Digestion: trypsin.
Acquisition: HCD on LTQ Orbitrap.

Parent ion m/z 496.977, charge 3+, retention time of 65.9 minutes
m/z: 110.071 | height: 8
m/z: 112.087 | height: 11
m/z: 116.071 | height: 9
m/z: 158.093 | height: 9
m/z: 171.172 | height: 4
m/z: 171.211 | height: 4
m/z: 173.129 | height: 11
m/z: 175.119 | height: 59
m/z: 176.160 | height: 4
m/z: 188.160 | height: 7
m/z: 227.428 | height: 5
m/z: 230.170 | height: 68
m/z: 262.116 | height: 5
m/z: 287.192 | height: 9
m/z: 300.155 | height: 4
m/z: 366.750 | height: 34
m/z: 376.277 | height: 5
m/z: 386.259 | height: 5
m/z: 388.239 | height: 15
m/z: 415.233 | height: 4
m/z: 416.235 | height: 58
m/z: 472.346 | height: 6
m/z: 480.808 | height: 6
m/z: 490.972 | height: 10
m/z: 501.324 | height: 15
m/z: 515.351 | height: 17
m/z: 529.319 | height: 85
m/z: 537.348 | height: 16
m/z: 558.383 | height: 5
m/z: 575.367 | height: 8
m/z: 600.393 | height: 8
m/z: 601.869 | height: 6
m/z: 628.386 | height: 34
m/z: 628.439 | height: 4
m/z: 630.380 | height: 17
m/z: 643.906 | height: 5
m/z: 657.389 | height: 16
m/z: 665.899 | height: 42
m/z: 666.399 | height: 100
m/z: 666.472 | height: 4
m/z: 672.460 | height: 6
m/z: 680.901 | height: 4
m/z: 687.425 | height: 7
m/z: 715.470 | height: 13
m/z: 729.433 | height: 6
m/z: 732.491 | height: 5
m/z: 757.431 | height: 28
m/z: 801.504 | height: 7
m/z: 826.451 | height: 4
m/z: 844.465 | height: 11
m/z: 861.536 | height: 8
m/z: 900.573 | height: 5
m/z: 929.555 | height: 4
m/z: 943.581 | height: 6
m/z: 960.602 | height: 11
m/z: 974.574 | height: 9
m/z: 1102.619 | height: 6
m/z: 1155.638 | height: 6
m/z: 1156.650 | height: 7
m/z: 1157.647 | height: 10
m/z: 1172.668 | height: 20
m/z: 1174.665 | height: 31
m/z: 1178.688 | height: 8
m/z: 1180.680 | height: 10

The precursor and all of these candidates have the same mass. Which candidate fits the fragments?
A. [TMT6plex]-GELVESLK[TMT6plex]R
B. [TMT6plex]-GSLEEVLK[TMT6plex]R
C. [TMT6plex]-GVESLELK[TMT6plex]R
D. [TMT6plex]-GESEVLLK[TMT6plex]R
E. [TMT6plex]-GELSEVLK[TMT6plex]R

A, namely [TMT6plex]-GELVESLK[TMT6plex]R. Ion matches (b and y): 14 for A, 4 for B, 5 for C, 6 for D and 9 for E.

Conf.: high
Fragment assignments:
  112.087 R-NH3 immonium
  158.093 y1-NH3
  175.119 y1
  230.170 tag ion
  287.192 b1
  366.750 y4²⁺
  388.239 a2
  416.235 b2
  480.808 y6²⁺
  490.972 precursor-H2O³⁺
  501.324 a3
  515.351 y2-NH3
  529.319 b3
  537.348 y7²⁺
  558.383 internal SLK[TMT6plex]
  600.393 a4
  601.869 y8²⁺
  628.386 b4
  628.439 y3-NH3
  687.425 internal ESLK[TMT6plex]
  715.470 y4-NH3
  729.433 a5
  732.491 y4
  757.431 b5
  826.451 b6-H2O
  844.465 b6
  861.536 y5
  943.581 y6-NH3
  960.602 y6